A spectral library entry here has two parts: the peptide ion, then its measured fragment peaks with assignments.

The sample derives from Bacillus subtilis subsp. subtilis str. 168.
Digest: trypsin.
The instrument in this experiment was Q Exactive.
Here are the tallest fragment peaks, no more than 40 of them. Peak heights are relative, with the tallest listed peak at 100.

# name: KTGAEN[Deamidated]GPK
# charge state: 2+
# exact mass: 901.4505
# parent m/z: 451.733
129.102 ... 100 <y1-H2O>
130.087 ... 17 <y1-NH3>
140.960 ... 3
147.113 ... 25 <y1>
192.007 ... 2
195.573 ... 3
211.113 ... 6
211.143 ... 11
211.738 ... 5
211.757 ... 5
211.794 ... 3
212.138 ... 3 <b2-H2O>
213.844 ... 2
221.141 ... 2
222.122 ... 5
240.133 ... 3
242.984 ... 4
244.166 ... 5 <y2>
301.188 ... 22 <y3>
304.833 ... 3
306.397 ... 3
317.160 ... 3
333.214 ... 7
360.249 ... 3
402.168 ... 3
416.213 ... 9 <y4>
443.735 ... 3
588.685 ... 3
602.276 ... 3 <b6>
647.332 ... 13
648.346 ... 4
673.310 ... 8 <y7>
756.355 ... 3 <b8>
757.380 ... 4
758.370 ... 8
774.361 ... 17 <y8>
775.386 ... 26
896.691 ... 3
903.487 ... 13
END
Probability correct: 99%

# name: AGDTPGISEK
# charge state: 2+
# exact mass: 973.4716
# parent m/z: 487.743
101.071 ... 60 <a2>
110.071 ... 8
117.102 ... 9
126.056 ... 10
129.066 ... 55 <b2>
129.102 ... 91 <y1-H2O>
138.055 ... 23
144.065 ... 16
155.082 ... 25
171.076 ... 14
172.109 ... 7
173.092 ... 22
175.120 ... 37
183.077 ... 19
186.168 ... 25
189.087 ... 13
204.086 ... 10
212.104 ... 8
214.163 ... 9
215.139 ... 21
217.082 ... 28
228.134 ... 15
244.094 ... 37 <b3>
258.145 ... 16 <y2-H2O>
262.140 ... 8
274.103 ... 12 <internal GDT>
276.167 ... 64
311.173 ... 18
321.120 ... 9
339.129 ... 13
343.106 ... 15
345.142 ... 15 <b4>
363.188 ... 28 <y3>
391.191 ... 7
483.166 ... 25
533.295 ... 15 <y5>
621.286 ... 46
630.346 ... 100 <y6>
731.395 ... 11 <y7>
861.413 ... 9
END
Probability correct: 99%